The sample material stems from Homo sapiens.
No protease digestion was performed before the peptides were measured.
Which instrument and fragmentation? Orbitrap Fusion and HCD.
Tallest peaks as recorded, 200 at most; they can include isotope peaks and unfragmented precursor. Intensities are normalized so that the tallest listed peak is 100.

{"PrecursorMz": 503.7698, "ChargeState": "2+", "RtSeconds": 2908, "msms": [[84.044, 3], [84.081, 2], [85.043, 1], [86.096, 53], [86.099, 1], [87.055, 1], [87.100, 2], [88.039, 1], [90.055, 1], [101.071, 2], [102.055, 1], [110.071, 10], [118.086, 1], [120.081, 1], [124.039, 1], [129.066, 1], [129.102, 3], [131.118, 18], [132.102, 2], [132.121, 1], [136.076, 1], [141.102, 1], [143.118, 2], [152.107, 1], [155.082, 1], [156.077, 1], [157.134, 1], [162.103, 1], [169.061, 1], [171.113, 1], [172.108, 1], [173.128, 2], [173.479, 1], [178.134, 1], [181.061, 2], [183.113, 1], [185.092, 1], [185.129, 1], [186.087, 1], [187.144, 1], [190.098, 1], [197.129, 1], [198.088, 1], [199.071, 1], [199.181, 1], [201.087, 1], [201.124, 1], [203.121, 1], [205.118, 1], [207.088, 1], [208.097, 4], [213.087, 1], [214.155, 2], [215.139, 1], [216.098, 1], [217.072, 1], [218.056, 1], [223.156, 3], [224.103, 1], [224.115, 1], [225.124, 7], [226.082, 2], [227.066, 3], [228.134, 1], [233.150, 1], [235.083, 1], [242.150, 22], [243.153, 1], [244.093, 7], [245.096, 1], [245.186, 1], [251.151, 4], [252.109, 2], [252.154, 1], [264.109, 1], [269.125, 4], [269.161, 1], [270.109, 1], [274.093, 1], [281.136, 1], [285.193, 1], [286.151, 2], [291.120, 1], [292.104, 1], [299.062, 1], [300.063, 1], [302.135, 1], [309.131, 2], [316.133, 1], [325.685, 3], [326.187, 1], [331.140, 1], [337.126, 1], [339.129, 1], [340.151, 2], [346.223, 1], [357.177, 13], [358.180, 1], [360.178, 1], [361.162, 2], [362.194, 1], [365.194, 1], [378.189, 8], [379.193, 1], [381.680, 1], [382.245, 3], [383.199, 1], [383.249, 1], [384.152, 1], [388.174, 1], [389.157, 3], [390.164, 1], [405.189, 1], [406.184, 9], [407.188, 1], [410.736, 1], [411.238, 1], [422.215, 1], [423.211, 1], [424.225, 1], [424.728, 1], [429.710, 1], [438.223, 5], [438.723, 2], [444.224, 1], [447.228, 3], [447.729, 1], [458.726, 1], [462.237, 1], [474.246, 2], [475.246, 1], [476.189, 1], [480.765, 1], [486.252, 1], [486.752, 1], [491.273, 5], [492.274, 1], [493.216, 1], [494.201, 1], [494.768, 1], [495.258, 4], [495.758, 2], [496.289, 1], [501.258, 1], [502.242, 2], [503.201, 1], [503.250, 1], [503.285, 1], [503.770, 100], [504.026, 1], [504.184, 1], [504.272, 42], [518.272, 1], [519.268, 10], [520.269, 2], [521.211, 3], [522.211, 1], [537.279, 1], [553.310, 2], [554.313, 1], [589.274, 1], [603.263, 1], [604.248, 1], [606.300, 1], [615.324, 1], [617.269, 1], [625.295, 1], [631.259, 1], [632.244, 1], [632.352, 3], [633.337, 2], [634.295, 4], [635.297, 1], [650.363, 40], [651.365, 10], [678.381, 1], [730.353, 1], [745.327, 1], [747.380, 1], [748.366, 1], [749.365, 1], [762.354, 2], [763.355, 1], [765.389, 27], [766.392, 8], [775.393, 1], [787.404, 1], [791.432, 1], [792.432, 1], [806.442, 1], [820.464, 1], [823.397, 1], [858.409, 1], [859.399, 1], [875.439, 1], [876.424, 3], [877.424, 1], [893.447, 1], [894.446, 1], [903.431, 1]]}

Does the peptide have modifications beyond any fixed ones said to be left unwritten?
No modification to report.

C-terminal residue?
Leucine or isoleucine, i.e. L/I.

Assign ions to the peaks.
132.10 [y1 +I], 245.19 [y2 +L], 382.25 [y3 +H], 496.29 [y4 +N], 553.31 [y5 +G], 650.36 [y6 +P], 325.69 [y6++], 765.39 [y7 +D], 383.20 [y7++], 893.45 [y8 +Q], 447.23 [y8++], 242.15 [b2 +LQ], 357.18 [b3 +D], 625.30 [b6 +PGN], 762.35 [b7 +H], 381.68 [b7++], 875.44 [b8 +L], 438.22 [b8++], 633.34 [y6-NH3], 747.38 [y7-H2O], 748.37 [y7-NH3], 876.42 [y8-NH3], 225.12 [b2-NH3], 340.15 [b3-NH3], 745.33 [b7-NH3], 858.41 [b8-NH3], 429.71 [b8-NH3++], 214.16 [a2], 494.77 [parent-H2O++], 495.26 [parent-NH3++], 503.77 [parent++], 155.08 [int PG], 185.09 [int DP-CO], 213.09 [int DP], 216.10 [int QD-CO], 223.16 [int HL-CO], 224.12 [int NH-CO], 244.09 [int QD], 251.15 [int HL], 252.11 [int NH], 269.13 [int PGN], 270.11 [int DPG], 309.13 [int GNH], 365.19 [int NHL], 384.15 [int DPGN], 406.18 [int PGNH], 422.22 [int GNHL], 519.27 [int PGNHL], 84.04 [immonium Q-NH3], 86.10 [immonium L/I], 87.06 [immonium N], 88.04 [immonium D], 101.07 [immonium Q], 110.07 [immonium H], 87.10 [immonium L/I M+1], 243.15 [b2 M+1], 245.10 [int QD M+1], 252.15 [int HL M+1], 326.19 [y6++ M+1], 358.18 [b3 M+1], 383.25 [y3 M+1], 407.19 [int PGNH M+1], 438.72 [b8++ M+1], 447.73 [y8++ M+1], 495.76 [parent-NH3++ M+1], 504.27 [parent++ M+1], 520.27 [int PGNHL M+1], 554.31 [y5 M+1], 651.37 [y6 M+1], 749.37 [y7-NH3 M+1], 763.36 [b7 M+1], 766.39 [y7 M+1], 877.42 [y8-NH3 M+1], 894.45 [y8 M+1]

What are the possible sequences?
1. LQDPGNHLI - high

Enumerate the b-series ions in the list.
b2, b3, b6, b7 and b8.

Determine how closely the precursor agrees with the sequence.
Calculated m/z: 503.7694; error: +0.7 ppm.

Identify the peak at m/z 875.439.
The ion b8 gives the peak at m/z 875.439; it corresponds to the first 8 residues (LQDPGNHL), charge 1+.

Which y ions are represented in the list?
y1, y2, y3, y4, y5, y6, y7 and y8.